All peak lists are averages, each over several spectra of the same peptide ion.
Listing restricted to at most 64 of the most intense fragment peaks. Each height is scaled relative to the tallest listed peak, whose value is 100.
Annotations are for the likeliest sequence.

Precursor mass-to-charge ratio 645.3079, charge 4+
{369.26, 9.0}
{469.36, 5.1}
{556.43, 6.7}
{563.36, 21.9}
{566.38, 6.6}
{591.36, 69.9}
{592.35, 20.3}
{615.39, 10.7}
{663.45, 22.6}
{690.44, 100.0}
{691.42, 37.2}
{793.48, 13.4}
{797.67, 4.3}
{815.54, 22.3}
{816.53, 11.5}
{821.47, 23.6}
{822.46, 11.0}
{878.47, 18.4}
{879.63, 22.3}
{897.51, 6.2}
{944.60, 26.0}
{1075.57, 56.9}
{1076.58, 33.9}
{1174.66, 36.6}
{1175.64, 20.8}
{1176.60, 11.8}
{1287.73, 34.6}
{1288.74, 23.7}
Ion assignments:
y5: 615.39
y7: 815.54
y8: 944.60
y9: 1075.57
y10: 1174.66
y11: 1287.73
y17^2+: 879.63
y19^3+: 663.45
b5: 591.36
b6: 690.44
b7: 821.47
b8: 878.47
y4-NH3: 469.36
y7-H2O: 797.67
b3-H2O: 369.26
a5: 563.36
a7: 793.48
b5 M+1: 592.35
b6 M+1: 691.42
y7 M+1: 816.53
b7 M+1: 822.46
y9 M+1: 1076.58
y10 M+1: 1175.64
y11 M+1: 1288.74
Plausible peptides:
#1 DRDGFVMGEGAGVLVMESLEHAMK (prob. 0.90)
Modified residues: none
Formula: C109H176N30O36S3
Intensity explained: 95%
Bonds covered: 10 of 23
Residues whose order the peaks leave open: D1-F5, E9-V13, S18-L19, E20-K24

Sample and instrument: Source species: Zea mays. How were the ions fragmented? By HCD. Fragments were measured at unit resolution, so match them within 0.5 m/z.